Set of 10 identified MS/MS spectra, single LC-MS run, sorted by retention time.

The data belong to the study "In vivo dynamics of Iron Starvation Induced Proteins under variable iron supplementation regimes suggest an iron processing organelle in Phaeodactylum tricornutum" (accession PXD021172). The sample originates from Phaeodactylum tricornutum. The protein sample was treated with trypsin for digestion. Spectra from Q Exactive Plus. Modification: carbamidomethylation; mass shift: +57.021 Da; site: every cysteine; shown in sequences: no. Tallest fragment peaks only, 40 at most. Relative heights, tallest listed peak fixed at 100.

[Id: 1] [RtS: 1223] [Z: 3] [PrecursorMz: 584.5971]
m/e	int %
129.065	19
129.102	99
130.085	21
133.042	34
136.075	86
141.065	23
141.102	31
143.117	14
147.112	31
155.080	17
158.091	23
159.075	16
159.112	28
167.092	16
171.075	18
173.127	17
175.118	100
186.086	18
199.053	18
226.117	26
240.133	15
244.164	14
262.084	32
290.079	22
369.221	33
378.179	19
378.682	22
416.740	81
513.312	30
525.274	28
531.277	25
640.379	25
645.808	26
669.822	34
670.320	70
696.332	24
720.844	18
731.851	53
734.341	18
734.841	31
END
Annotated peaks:
y1 175.118
y5 513.312
y7^2 416.740
y9^2 531.277
y11^2 645.808
y12^2 696.332
y13^2 731.851
b2 290.079
y1-NH3 158.091
a1 133.042
a2 262.084
internal GA 129.065
internal PG 155.080
internal PGA 226.117
imm Y 136.075
Ranked matches:
  CEATNDNDYRPGAIR, 99%

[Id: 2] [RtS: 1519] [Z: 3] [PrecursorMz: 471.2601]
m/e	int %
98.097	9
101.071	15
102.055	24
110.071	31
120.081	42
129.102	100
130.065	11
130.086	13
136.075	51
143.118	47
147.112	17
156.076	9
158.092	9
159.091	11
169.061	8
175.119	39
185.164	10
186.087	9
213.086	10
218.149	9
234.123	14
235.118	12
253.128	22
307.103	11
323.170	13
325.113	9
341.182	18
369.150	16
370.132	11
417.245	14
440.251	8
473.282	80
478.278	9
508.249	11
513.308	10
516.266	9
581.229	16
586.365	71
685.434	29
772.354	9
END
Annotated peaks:
y1 175.119
y4 473.282
y5 586.365
y6 685.434
y9^2 513.308
b2 186.087
b2-NH3 169.061
b4-H2O 369.150
b4-NH3 370.132
b6-H2O 581.229
a1 101.071
a2 158.092
internal PDK 341.182
internal PDKV 440.251
Ranked matches:
  QGSNPDKVIGQLR, 99%

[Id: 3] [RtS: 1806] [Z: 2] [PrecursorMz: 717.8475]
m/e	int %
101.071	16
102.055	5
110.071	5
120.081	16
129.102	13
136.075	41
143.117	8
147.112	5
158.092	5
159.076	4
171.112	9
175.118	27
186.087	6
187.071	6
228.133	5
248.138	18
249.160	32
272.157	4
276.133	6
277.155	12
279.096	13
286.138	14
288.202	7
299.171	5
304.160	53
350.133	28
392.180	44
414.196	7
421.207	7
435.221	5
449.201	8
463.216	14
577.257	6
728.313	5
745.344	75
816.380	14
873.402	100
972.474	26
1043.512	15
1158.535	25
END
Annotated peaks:
y1 175.118
y2 304.160
y5 577.257
y7 745.344
y8 816.380
y9 873.402
y10 972.474
y11 1043.512
y12 1158.535
b2 277.155
b3 392.180
b4 463.216
y1-NH3 158.092
y7-NH3 728.313
a2 249.160
a4 435.221
internal AV-CO 143.117
internal AS 159.076
internal AV 171.112
internal DA 187.071
internal AVG 228.133
internal YD 279.096
internal DAV 286.138
internal AVGA 299.171
internal YDA 350.133
internal YDAV 449.201
imm E 102.055
imm Y 136.075
Ranked matches:
  IYDAVGAPASADER, 99%

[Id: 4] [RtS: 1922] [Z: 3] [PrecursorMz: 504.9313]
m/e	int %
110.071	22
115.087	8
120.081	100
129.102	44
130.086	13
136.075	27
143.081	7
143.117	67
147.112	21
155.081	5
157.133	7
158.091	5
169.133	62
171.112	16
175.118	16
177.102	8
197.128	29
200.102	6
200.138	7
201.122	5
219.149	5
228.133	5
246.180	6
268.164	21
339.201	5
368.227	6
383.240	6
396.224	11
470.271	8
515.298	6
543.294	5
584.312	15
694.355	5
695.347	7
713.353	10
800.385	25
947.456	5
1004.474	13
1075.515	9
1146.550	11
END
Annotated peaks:
y1 147.112
y2 246.180
y3 383.240
y4 470.271
y5 584.312
y6 713.353
y7 800.385
y8 947.456
y9 1004.474
y10 1075.515
y11 1146.550
b2 171.112
b3 268.164
y1-H2O 129.102
y1-NH3 130.086
y6-H2O 695.347
a2 143.117
internal AA-CO 115.087
internal AA 143.081
internal PV-CO 169.133
internal PV 197.128
internal AAG 200.102
internal PVAA 339.201
internal PVAAG 396.224
internal PVAAGF 543.294
imm H 110.071
imm F 120.081
Ranked matches:
  GLPVAAGFSENSHVK, 99%

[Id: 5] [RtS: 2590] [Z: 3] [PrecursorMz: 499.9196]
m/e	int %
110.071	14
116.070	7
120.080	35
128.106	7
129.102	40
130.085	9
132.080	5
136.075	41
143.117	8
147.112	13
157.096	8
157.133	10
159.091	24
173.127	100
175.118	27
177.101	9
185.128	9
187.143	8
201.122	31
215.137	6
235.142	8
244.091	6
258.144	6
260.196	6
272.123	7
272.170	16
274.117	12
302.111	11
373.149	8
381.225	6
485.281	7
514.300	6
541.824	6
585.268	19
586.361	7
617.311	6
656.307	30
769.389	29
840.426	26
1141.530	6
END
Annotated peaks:
y1 175.118
y5 585.268
y6 656.307
y7 769.389
y8 840.426
y10 1141.530
b2 201.122
b3 258.144
a2 173.127
internal GV-CO 129.102
internal GV 157.096
internal AL-CO 157.133
internal AL 185.128
internal GVD 272.123
internal DW-CO 274.117
internal DW 302.111
internal DWA 373.149
imm H 110.071
imm W 159.091
Ranked matches:
  SIGVDWALAGHSER, 99%

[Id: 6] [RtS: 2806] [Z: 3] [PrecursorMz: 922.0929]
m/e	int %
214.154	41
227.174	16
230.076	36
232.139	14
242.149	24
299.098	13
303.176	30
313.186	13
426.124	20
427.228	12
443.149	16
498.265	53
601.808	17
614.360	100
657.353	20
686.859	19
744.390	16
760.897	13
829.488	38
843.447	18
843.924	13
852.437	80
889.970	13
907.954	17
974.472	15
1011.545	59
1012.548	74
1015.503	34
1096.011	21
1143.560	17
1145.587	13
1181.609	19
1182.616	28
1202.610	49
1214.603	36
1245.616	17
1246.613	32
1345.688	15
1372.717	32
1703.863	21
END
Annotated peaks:
y2 232.139
y3 303.176
y6 614.360
y8 829.488
y11 1145.587
y12 1202.610
y12^2 601.808
y14 1372.717
y14^2 686.859
y17 1703.863
y17^2 852.437
y19^2 974.472
y21^2 1096.011
b2 230.076
y17-NH3^2 843.924
y18-H2O^2 907.954
y22-H2O^2 1143.560
b3-H2O 299.098
b5-H2O 443.149
internal IAG 242.149
internal SKP 313.186
Ranked matches:
  DNSSGINEDEPSFGLGSNDSKPTIAGR, 90%
Probable co-eluting peptide: LLECIAQGDVSPNAVEK (2+), giving b2 227.174, y6 657.353, y7 744.390, y10 1015.503, y12 1214.603

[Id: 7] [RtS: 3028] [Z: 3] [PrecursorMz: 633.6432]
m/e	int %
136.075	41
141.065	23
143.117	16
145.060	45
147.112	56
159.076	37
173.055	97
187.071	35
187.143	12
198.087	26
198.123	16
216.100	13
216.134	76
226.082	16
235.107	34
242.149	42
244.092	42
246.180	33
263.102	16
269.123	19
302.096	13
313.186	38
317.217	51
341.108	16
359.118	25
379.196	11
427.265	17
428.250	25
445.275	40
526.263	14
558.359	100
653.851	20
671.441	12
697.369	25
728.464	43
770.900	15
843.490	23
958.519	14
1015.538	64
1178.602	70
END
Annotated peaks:
y1 147.112
y2 246.180
y3 317.217
y4 445.275
y5 558.359
y6 671.441
y7 728.464
y8 843.490
y9 958.519
y10 1015.538
y11 1178.602
y12^2 653.851
y13^2 697.369
y14^2 770.900
b2 173.055
b3 244.092
b4 359.118
y4-H2O 427.265
y4-NH3 428.250
b3-H2O 226.082
b4-H2O 341.108
a2 145.060
a3 216.100
internal DA-CO 159.076
internal DA 187.071
internal SK-H2O 198.123
internal SK 216.134
internal FS 235.107
internal LQ 242.149
internal DF 263.102
internal DAD 302.096
internal LQA 313.186
internal SKY 379.196
internal FSKY 526.263
imm Y 136.075
Ranked matches:
  GDADFSKYGDDGILQAVK, 99%

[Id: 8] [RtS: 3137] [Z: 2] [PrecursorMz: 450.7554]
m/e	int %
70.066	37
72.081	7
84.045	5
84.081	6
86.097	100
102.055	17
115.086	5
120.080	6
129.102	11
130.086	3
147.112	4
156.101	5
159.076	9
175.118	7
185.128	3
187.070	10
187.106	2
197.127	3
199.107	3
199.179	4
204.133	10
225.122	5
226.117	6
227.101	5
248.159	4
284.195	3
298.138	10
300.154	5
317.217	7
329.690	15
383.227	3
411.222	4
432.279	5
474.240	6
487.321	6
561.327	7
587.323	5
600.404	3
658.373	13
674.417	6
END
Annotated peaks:
y1 147.112
y2 248.159
y4 432.279
y5 561.327
y6 658.373
y6^2 329.690
y1-H2O 129.102
y1-NH3 130.086
b2-H2O 225.122
a1 102.055
internal AL 185.128
internal PE-CO 199.107
internal PE 227.101
internal PEA 298.138
internal LPEA 411.222
imm P 70.066
imm E-H2O 84.045
imm K-NH3 84.081
imm L/I 86.097
Ranked matches:
  (+42.01)-SLPEALTK, 99%

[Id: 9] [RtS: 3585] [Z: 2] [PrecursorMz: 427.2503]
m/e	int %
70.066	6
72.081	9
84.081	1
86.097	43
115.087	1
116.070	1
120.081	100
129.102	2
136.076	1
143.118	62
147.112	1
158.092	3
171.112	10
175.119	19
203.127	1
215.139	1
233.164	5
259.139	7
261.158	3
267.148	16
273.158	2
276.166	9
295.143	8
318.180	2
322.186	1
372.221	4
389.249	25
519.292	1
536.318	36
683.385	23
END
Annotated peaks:
y1 175.119
y2 276.166
y3 389.249
y4 536.318
y5 683.385
b2 171.112
b3 318.180
y1-NH3 158.092
y2-NH3 259.139
y3-NH3 372.221
y4-NH3 519.292
a2 143.118
internal LT 215.139
internal LF-CO 233.164
internal LF 261.158
internal FF-CO 267.148
internal FF 295.143
imm L/I 86.097
imm F 120.081
Ranked matches:
  GLFFLTR, 99%

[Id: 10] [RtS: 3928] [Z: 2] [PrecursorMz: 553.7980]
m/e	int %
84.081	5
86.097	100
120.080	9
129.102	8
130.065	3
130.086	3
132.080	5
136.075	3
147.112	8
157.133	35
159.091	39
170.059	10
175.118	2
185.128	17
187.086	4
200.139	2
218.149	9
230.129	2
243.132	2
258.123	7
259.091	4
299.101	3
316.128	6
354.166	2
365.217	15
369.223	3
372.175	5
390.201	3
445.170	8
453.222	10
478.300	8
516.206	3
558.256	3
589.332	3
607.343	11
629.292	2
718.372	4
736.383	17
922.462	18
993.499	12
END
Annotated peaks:
y1 147.112
y2 218.149
y3 365.217
y4 478.300
y5 607.343
y6 736.383
y7 922.462
y8 993.499
b2 185.128
b5 629.292
y1-H2O 129.102
y1-NH3 130.086
y2-H2O 200.139
y5-H2O 589.332
y6-H2O 718.372
y7-NH3^2 453.222
a2 157.133
internal AW-CO 230.129
internal EL 243.132
internal AW 258.123
internal EE 259.091
internal WE 316.128
internal EEL-H2O 354.166
internal EEL 372.175
internal ELF 390.201
internal WEE 445.170
internal AWEE 516.206
internal WEEL 558.256
imm K-NH3 84.081
imm L/I 86.097
imm F 120.080
imm W 159.091
Ranked matches:
  IAWEELFAK, 99%